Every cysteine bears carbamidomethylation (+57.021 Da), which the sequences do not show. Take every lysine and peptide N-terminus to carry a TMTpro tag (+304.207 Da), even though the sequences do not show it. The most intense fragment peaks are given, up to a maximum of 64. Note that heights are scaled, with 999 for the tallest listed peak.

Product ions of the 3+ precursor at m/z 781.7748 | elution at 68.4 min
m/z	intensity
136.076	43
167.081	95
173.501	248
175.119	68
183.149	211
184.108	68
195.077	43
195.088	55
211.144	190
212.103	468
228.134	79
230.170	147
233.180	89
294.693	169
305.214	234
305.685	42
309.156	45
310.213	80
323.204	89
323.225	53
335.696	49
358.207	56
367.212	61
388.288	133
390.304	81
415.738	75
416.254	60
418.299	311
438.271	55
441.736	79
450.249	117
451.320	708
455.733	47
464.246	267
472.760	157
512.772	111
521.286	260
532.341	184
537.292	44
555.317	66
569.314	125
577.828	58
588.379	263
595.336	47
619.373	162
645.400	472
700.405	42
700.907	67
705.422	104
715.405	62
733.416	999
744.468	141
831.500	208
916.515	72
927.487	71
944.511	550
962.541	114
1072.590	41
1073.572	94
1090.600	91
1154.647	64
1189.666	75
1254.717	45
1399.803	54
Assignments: y1 +K at 451.32; y2 +H at 588.38; y2 2+ at 294.69; y3 +G at 645.40; y3 2+ at 323.20; y4 +V at 744.47; y5 +S at 831.50; y5 2+ at 416.25; y6 +M at 962.54; y7 +Q at 1090.60; y8 +V at 1189.67; y8 2+ at 595.34; y10 +PL at 1399.80; y10 2+ at 700.41; b1 +I at 418.30; b2 +N at 532.34; b3 +S at 619.37; b4 +N at 733.42; b6 +PN at 944.51; b8 +PL at 1154.65; y7-H2O at 1072.59; y7-NH3 at 1073.57; y7-NH3 2+ at 537.29; b4-H2O at 715.41; b6-NH3 at 927.49; a1 at 390.30; a4 at 705.42; a6 at 916.52; int PL-CO at 183.15; int NP-CO at 184.11; int GH at 195.09; int PL at 211.14; int NP at 212.10; int VQ at 228.13; int PNP at 309.16; int PLV at 310.21; int PLVQ at 438.27; int PLVQM at 569.31; intact tag at 305.21; y10 2+ M+1 at 700.91
Proposed sequence: INSNPNPLVQMSVGHK [secure, 99%]
Mods: only the fixed ones; Formula: C90[13C]14H173N25[15N]4O29S; Monoisotopic mass: 2342.3026 Da; Precursor error: -0.0 ppm; Intensity explained: 75%; Cleavages seen: 13 of 15; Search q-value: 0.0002; Precursor neutral mass: 2342.303 Da; Order taken from the database: P5-N6, P7-L8

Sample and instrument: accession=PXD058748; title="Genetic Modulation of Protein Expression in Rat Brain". The material is from Rattus norvegicus. Sample details: material: whole brain. Digestion protease: trypsin. Mass spectrometer Orbitrap Fusion, fragmentation HCD.